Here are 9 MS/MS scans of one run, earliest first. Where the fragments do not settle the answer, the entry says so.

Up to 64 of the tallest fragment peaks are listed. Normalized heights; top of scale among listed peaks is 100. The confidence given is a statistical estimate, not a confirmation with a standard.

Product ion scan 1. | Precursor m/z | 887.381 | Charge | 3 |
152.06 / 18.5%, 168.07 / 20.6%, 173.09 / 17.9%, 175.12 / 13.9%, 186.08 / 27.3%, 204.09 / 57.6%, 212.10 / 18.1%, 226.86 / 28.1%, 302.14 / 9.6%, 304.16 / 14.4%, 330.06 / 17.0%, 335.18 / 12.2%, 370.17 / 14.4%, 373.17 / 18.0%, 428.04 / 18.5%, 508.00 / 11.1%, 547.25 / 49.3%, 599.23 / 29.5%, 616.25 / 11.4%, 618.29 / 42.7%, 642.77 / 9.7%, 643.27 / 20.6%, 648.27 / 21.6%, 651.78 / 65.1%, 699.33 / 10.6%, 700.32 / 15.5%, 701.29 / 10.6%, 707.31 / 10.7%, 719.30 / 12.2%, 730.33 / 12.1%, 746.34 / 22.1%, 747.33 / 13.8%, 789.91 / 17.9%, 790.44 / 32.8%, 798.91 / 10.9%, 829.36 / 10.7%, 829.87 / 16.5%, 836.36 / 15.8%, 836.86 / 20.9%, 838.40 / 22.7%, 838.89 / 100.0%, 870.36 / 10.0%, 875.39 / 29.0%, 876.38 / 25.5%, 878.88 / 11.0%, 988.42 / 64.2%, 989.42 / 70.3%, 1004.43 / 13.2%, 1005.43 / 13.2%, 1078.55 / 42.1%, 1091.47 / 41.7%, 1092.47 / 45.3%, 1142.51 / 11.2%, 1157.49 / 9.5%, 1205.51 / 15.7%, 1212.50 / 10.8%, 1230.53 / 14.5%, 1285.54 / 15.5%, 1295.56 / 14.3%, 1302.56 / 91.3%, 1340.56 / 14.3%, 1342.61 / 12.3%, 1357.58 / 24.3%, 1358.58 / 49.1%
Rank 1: KDEPTQSSDPGSQ[Deamidated]PNSEEQAGGEER
ID confidence: 0.35
Lower-ranked matches: KDEPTQ[Deamidated]SSDPGSQPNSEEQAGGEER (confidence 0.25); KDEPTQSSDPGSQPNSEEQAGGEER isolated at M+1 (confidence 0.20)
Protein: ATP-dependent Clp protease ATP-binding subunit ClpA (clpA, P0ABI1)
Position in protein: 144-168
Observed mass: 2659.121 Da
Peak assignments for the leading candidate: 175.12: y1+, 304.16: y2+, 547.25: y5+, 618.29: y6+, 746.34: y7+, 875.39: y8+, 1004.43: y9+, 1091.47: y10+, 1205.51: y11+, 1302.56: y12+, 651.78: y12++, 836.86: y16++, 373.17: b3+, 699.33: b6+, 988.42: b9+, 1142.51: b11+, 1358.58: b13+, 1285.54: y12-NH3+, 642.77: y12-H2O++, 643.27: y12-NH3++, 707.31: y13-H2O++, 1212.50: b12-NH3+, 1340.56: b13-H2O+, 719.30: b14-H2O++, 212.10: int(PN), 1005.43: y9+ iso1, 1092.47: y10+ iso1

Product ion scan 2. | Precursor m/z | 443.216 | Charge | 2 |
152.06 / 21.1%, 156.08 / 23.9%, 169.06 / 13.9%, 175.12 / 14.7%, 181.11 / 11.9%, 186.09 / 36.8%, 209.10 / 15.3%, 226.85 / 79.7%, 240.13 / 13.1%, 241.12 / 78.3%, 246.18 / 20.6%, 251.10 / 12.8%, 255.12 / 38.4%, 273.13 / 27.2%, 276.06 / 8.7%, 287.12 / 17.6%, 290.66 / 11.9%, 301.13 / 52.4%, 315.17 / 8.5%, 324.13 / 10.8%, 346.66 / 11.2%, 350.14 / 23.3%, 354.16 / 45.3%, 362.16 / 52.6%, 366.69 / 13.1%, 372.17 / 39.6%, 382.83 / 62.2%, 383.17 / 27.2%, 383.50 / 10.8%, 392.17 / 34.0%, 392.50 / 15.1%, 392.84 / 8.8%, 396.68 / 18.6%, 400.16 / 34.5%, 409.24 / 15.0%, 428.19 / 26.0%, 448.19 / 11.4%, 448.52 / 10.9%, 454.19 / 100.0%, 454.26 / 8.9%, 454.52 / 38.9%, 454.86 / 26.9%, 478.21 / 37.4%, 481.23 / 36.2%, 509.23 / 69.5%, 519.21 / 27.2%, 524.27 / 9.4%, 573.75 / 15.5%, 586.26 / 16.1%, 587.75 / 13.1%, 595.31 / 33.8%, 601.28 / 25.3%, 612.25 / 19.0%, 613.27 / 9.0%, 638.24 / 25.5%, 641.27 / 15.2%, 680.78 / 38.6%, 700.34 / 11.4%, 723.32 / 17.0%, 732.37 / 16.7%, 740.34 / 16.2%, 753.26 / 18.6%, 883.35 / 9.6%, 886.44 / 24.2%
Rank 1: ANVSQVMH
ID confidence: 0.55
Observed mass: 884.417 Da
Peak assignments: 156.08: y1+, 287.12: y2+, 601.28: y5+, 700.34: y6+, 186.09: b2+, 169.06: b2-NH3+

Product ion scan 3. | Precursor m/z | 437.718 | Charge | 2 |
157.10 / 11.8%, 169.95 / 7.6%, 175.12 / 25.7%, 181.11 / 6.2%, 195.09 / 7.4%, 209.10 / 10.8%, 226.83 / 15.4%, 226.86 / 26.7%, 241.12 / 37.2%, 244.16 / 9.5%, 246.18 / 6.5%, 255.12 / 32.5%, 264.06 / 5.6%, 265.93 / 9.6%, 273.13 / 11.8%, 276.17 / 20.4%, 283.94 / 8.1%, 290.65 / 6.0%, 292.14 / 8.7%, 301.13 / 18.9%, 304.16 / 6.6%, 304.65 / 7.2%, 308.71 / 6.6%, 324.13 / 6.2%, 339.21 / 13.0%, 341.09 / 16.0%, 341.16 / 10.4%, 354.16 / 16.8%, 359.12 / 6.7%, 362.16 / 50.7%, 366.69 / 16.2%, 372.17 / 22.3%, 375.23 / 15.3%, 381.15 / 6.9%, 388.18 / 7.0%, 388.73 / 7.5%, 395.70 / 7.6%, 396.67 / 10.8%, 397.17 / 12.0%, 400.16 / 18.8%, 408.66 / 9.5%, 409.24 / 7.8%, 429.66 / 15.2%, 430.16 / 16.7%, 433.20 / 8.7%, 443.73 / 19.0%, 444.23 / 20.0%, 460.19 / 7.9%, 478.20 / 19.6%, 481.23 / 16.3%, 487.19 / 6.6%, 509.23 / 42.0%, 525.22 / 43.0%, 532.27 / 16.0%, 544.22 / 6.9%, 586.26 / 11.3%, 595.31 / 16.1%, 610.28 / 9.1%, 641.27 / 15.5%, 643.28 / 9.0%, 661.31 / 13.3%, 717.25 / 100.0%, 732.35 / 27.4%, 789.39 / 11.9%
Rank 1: AAAEVEER
ID confidence: 0.90
Molecular formula: C35H59N11O15
Protein: DNA-binding protein H-NS (hns, P0ACG0)
Position in protein: 47-54
Observed mass: 873.421 Da
Peak assignments: 175.12: y1+, 304.16: y2+, 433.20: y3+, 532.27: y4+, 661.31: y5+, 732.35: y6+

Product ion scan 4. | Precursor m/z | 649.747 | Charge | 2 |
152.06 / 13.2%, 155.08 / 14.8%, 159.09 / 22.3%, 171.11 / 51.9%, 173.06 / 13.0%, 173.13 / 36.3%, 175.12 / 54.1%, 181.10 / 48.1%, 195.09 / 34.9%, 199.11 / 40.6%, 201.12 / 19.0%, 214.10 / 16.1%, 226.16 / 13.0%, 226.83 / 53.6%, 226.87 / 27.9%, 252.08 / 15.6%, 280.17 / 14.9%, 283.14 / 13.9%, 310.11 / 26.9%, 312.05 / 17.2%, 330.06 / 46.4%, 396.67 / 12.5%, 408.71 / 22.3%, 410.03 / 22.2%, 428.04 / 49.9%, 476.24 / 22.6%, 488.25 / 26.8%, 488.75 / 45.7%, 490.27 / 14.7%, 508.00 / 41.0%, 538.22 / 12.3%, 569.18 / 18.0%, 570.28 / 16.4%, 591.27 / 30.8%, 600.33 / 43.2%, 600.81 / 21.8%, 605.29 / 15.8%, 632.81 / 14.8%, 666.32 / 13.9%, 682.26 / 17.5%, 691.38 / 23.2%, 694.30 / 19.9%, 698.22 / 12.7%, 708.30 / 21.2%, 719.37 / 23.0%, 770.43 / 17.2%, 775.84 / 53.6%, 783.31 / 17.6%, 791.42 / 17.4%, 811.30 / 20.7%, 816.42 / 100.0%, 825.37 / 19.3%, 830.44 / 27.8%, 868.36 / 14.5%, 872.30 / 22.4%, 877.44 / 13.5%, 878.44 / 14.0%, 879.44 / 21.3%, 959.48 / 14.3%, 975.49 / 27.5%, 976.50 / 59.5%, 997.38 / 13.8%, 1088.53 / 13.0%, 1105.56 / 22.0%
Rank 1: GDEWIC[Glutathione]DR
ID confidence: 0.40
Observed mass: 1297.479 Da
Peak assignments: 175.12: y1+, 698.22: y3+, 811.30: y4+, 997.38: y5+, 173.06: b2+, 159.09: imm W

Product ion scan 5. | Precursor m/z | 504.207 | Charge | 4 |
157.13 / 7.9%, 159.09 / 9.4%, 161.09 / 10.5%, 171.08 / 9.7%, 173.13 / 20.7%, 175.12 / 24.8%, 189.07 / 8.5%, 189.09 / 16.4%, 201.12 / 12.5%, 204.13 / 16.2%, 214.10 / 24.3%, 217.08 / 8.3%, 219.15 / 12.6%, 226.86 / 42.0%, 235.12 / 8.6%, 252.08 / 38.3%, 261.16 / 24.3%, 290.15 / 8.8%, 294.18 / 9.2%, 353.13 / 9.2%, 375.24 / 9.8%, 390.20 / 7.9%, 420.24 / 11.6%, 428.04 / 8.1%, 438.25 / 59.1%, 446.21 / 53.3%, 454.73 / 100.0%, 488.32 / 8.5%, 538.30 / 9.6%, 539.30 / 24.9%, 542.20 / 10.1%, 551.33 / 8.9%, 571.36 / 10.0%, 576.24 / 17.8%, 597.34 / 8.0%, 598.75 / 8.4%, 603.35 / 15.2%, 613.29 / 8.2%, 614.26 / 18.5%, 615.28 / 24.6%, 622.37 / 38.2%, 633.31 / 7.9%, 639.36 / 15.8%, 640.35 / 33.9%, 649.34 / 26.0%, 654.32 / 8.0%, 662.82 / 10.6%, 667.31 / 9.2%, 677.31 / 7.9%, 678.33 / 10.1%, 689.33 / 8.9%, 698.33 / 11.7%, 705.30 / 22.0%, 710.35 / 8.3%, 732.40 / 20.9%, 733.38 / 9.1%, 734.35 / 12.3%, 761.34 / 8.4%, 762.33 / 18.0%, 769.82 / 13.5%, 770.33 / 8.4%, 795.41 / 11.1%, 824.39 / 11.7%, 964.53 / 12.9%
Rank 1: VTDC[Carbamidomethyl]GGVLHC[Glutathione]FTEDR
ID confidence: 0.40
Observed mass: 2012.799 Da
Peak assignments: 175.12: y1+, 290.15: y2+, 667.31: y5+, 769.82: y11++, 201.12: b2+, 173.13: a2+

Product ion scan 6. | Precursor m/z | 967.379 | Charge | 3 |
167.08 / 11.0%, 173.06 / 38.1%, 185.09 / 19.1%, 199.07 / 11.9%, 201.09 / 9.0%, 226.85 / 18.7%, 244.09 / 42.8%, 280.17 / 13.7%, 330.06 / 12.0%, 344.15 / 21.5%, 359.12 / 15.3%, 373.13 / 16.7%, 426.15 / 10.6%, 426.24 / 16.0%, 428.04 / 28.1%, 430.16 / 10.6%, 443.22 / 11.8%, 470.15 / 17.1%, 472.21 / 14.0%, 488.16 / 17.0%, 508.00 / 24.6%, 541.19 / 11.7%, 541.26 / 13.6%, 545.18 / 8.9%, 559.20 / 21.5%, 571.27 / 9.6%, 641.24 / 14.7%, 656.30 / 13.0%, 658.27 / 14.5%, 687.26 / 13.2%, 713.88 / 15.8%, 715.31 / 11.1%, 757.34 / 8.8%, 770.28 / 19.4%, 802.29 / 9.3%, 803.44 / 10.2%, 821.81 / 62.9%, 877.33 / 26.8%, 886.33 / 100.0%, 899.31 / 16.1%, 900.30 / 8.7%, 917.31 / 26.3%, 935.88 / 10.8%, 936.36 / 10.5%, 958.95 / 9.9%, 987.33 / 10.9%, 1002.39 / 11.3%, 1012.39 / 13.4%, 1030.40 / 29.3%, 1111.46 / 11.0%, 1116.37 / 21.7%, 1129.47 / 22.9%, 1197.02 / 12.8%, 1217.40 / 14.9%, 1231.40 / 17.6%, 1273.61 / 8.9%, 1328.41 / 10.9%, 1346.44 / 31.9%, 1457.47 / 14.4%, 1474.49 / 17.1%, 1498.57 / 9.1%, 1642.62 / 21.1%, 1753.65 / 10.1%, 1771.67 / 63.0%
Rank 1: DGAEDAQDDLVPSIQDDGC[Carbamidomethyl]ESGAC[Glutathione]K
ID confidence: 0.85
Molecular formula: C111H174N32O53S3
Protein: Ribonucleoside-diphosphate reductase 1 subunit alpha (nrdA, P00452)
Position in protein: 736-760
Observed mass: 2899.115 Da
Peak assignments: 770.28: y5+, 1116.37: y8+, 1231.40: y9+, 1346.44: y10+, 1474.49: y11+, 1771.67: y14+, 886.33: y14++, 935.88: y15++, 173.06: b2+, 244.09: b3+, 373.13: b4+, 488.16: b5+, 559.20: b6+, 687.26: b7+, 802.29: b8+, 917.31: b9+, 1030.40: b10+, 1129.47: b11+, 1328.41: y10-H2O+, 1457.47: y11-NH3+, 1753.65: y14-H2O+, 877.33: y14-H2O++, 470.15: b5-H2O+, 541.19: b6-H2O+, 1012.39: b10-H2O+, 1111.46: b11-H2O+, 167.08: int(PS-H2O), 185.09: int(PS), 201.09: int(AE), 344.15: int(DDL), 359.12: int(QDD), 426.24: int(PSIQ), 430.16: int(DAQD), 443.22: int(DDLV), 472.21: int(QDDL), 541.26: int(PSIQD)

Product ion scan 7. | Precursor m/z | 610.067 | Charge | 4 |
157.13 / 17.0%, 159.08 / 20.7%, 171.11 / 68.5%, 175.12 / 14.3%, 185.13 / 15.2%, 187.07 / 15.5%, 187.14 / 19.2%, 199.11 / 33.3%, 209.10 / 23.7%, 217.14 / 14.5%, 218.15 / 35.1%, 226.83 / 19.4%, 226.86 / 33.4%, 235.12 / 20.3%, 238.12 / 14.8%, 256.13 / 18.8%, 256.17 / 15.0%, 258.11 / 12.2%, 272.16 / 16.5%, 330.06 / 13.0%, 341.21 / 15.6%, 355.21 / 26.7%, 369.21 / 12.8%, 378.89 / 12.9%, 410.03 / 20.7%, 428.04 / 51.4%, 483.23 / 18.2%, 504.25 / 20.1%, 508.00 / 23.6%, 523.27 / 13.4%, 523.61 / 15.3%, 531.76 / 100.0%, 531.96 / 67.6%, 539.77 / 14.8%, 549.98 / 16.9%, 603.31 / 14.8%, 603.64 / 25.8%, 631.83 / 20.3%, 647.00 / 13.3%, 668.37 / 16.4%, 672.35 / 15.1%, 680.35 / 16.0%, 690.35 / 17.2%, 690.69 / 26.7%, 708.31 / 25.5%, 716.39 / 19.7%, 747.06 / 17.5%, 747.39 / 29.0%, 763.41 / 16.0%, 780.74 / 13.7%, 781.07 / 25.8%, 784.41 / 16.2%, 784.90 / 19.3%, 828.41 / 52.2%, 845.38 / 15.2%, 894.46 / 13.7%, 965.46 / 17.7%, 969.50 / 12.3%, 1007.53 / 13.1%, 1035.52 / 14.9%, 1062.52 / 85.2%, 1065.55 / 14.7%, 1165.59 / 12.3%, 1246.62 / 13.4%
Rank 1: PTGIMLEQHAIAIPHC[Carbamidomethyl]EAIHAK
ID confidence: 0.99
Molecular formula: C107H173N31O30S2
Protein: PTS system galactitol-specific EIIA component (gatA, P69814)
Position in protein: 48-69
Observed mass: 2436.239 Da
Peak assignments: 218.15: y2+, 355.21: y3+, 668.37: y6+, 828.41: y7+, 965.46: y8+, 483.23: y8++, 1062.52: y9+, 531.76: y9++, 1246.62: y11+, 680.35: y12++, 784.41: y14++, 523.27: y14+++, 969.50: y17++, 690.35: y18+++, 747.06: y20+++, 780.74: y21+++, 199.11: b2+, 256.13: b3+, 369.21: b4+, 504.25: b9++, 539.77: b10++, 631.83: b12++, 238.12: b3-H2O+, 171.11: a2+, 157.13: int(AI-CO), 159.08: int(TG), 185.13: int(AI), 209.10: int(HA), 235.12: int(PH), 256.17: int(AIA), 258.11: int(EQ), 272.16: int(TGI), 708.31: int(PHC[Carbamidomethyl]EAI), 690.69: y18+++ iso1, 747.39: y20+++ iso1, 781.07: y21+++ iso1

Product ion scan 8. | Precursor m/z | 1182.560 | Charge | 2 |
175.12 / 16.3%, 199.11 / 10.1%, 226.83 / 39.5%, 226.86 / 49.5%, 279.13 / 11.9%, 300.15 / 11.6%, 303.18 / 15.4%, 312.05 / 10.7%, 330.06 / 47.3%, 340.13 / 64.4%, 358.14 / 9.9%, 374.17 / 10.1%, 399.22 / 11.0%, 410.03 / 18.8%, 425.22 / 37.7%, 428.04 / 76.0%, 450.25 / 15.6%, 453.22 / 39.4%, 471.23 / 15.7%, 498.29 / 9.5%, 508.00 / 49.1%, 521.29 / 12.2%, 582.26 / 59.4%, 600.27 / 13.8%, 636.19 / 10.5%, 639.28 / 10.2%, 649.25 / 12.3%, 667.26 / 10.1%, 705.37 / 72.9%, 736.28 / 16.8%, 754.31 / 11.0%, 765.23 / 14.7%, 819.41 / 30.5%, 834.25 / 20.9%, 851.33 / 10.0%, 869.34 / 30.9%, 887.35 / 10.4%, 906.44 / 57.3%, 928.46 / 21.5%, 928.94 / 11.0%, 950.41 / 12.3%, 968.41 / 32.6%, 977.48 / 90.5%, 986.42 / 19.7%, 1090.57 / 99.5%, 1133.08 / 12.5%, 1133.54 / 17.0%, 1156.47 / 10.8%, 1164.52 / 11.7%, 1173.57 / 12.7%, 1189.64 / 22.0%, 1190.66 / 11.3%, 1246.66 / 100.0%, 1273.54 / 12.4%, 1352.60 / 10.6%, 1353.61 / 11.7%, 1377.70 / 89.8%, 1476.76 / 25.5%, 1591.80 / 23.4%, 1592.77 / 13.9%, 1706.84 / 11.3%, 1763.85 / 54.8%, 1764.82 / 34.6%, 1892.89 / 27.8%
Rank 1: EPMLEGDDVMGVIASNPSAFGAR isolated at M+1
ID confidence: 0.99
Molecular formula: C100H159N27O35S2
Observed mass: 2363.105 Da (M+1 peak)
Peak assignments: 175.12: y1+, 303.18: y3+, 450.25: y4+, 521.29: y5+, 705.37: y7+, 819.41: y8+, 906.44: y9+, 977.48: y10+, 1090.57: y11+, 1189.64: y12+, 1246.66: y13+, 1377.70: y14+, 1476.76: y15+, 1591.80: y16+, 1706.84: y17+, 1763.85: y18+, 1892.89: y19+, 358.14: b3+, 471.23: b4+, 600.27: b5+, 887.35: b8+, 986.42: b9+, 1273.54: b12+, 340.13: b3-H2O+, 453.22: b4-H2O+, 582.26: b5-H2O+, 639.28: b6-H2O+, 754.31: b7-H2O+, 869.34: b8-H2O+, 968.41: b9-H2O+, 1156.47: b11-H2O+, 199.11: a2+, 300.15: int(LEG), 374.17: int(MLE)

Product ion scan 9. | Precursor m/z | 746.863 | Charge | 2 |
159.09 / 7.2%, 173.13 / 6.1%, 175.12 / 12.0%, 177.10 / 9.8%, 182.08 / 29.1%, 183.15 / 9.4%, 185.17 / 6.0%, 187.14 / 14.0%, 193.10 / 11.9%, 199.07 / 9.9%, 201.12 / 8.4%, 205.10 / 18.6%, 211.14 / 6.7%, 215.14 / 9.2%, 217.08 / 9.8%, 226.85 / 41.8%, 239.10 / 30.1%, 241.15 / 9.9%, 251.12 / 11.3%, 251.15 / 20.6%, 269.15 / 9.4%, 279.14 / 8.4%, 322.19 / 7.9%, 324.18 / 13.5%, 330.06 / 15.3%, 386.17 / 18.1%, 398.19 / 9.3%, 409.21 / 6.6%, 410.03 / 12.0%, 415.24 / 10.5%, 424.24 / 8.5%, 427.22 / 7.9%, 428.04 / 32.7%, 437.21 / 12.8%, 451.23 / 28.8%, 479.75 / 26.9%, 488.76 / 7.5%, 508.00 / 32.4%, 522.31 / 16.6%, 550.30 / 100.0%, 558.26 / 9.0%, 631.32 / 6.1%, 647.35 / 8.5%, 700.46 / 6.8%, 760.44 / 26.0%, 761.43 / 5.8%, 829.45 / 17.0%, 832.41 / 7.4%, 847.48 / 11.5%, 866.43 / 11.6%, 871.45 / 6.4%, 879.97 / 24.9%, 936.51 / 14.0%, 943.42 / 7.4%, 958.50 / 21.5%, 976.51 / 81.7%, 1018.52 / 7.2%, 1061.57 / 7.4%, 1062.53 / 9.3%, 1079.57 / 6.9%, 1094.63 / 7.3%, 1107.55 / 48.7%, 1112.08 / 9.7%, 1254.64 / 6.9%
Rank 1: IHAEVPLSEMFGY
ID confidence: 0.99
Molecular formula: C69H101N15O20S
Protein: Elongation factor G (fusA, P0A6N0)
Position in protein: 654-666
Observed mass: 1491.711 Da
Peak assignments: 182.08: y1+, 239.10: y2+, 386.17: y3+, 943.42: y8+, 251.15: b2+, 322.19: b3+, 451.23: b4+, 550.30: b5+, 647.35: b6+, 324.18: b6++, 760.44: b7+, 847.48: b8+, 424.24: b8++, 976.51: b9+, 488.76: b9++, 1107.55: b10+, 829.45: b8-H2O+, 415.24: b8-H2O++, 958.50: b9-H2O+, 479.75: b9-H2O++, 522.31: a5+, 173.13: int(LS-CO), 177.10: int(FG-CO), 183.15: int(PL-CO), 199.07: int(SE-H2O), 201.12: int(LS), 205.10: int(FG), 211.14: int(PL), 217.08: int(SE), 427.22: int(PLSE), 437.21: int(HAEV), 558.26: int(PLSEM)

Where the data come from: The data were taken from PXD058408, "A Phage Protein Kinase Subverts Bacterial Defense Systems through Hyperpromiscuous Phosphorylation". organism=Escherichia coli. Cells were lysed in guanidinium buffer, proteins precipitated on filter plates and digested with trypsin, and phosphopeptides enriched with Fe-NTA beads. Recorded for this sample: material: cells. Digestion: trypsin. Fragmentation was carried out by HCD.